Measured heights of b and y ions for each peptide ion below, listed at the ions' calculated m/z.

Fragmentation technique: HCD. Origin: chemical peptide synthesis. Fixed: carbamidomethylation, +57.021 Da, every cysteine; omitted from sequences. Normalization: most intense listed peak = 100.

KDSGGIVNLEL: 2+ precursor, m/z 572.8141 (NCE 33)
132.102, int 30 [y1]
244.129, int 9 [b2]
261.145, int 6 [y2]
279.648, int 1 [b6(2+)]
329.182, int 9 [b7(2+)]
331.161, int 1 [b3]
374.229, int 2 [y3]
386.203, int 6 [b8(2+)]
442.745, int 6 [b9(2+)]
445.204, int 6 [b5]
558.288, int 66 [b6]
657.357, int 48 [b7]
771.400, int 100 [b8]
814.467, int 1 [y8]
884.484, int 39 [b9]
1013.526, int 17 [b10]

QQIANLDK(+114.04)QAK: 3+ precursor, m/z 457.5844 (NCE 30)
147.113, int 43 [y1]
218.150, int 35 [y2]
257.124, int 14 [b2]
346.208, int 29 [y3]
352.190, int 25 [y5(2+)]
370.208, int 11 [b3]
408.732, int 25 [y6(2+)]
465.754, int 10 [y7(2+)]
501.272, int 16 [y8(2+)]
555.289, int 24 [b5]
557.814, int 8 [y9(2+)]
588.346, int 58 [y4]
703.373, int 100 [y5]
816.457, int 37 [y6]
930.500, int 17 [y7]
1001.537, int 16 [y8]

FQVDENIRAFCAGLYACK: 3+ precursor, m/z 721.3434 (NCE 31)
147.113, int 13 [y1]
276.134, int 100 [b2]
307.143, int 49 [y2]
375.203, int 6 [b3]
378.181, int 31 [y3]
541.244, int 23 [y4]
654.328, int 5 [y5]
658.816, int 7 [y11(2+)]
711.349, int 12 [y6]
715.358, int 4 [y12(2+)]
772.379, int 10 [y13(2+)]
782.387, int 9 [y7]
836.900, int 26 [y14(2+)]
846.399, int 3 [b7]
894.414, int 60 [y15(2+)]
942.417, int 7 [y8]
943.948, int 100 [y16(2+)]
1007.977, int 6 [y17(2+)]
1089.486, int 3 [y9]
1160.523, int 3 [y10]
1220.606, int 2 [b10]

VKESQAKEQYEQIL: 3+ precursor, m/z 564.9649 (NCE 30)
132.102, int 100 [y1]
228.171, int 22 [b2]
245.186, int 31 [y2]
286.656, int 2 [b5(2+)]
357.213, int 11 [b3]
444.245, int 4 [b4]
450.743, int 1 [b8(2+)]
514.772, int 20 [b9(2+)]
572.304, int 10 [b5]
596.304, int 39 [b10(2+)]
625.325, int 3 [y10(2+)]
643.341, int 19 [b6]
660.825, int 55 [b11(2+)]
724.854, int 97 [b12(2+)]
771.436, int 4 [b7]
781.396, int 15 [b13(2+)]
900.479, int 3 [b8]
1028.537, int 5 [b9]
1191.600, int 3 [b10]
1320.643, int 4 [b11]
1448.702, int 2 [b12]

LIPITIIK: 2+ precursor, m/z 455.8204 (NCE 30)
147.113, int 8 [y1]
227.175, int 18 [b2]
260.197, int 8 [y2]
342.736, int 86 [y6(2+)]
373.281, int 5 [y3]
474.329, int 28 [y4]
538.360, int 11 [b5]
587.413, int 13 [y5]
684.465, int 100 [y6]

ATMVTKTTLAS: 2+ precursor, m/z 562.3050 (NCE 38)
106.050, int 95 [y1]
173.092, int 100 [b2]
177.087, int 80 [y2]
304.133, int 26 [b3]
403.201, int 20 [b4]
492.266, int 8 [y5]
504.249, int 15 [b5]
620.361, int 27 [y6]
632.344, int 12 [b6]
721.409, int 58 [y7]
733.391, int 18 [b7]
820.477, int 24 [y8]
834.439, int 20 [b8]
947.523, int 8 [b9]
951.518, int 6 [y9]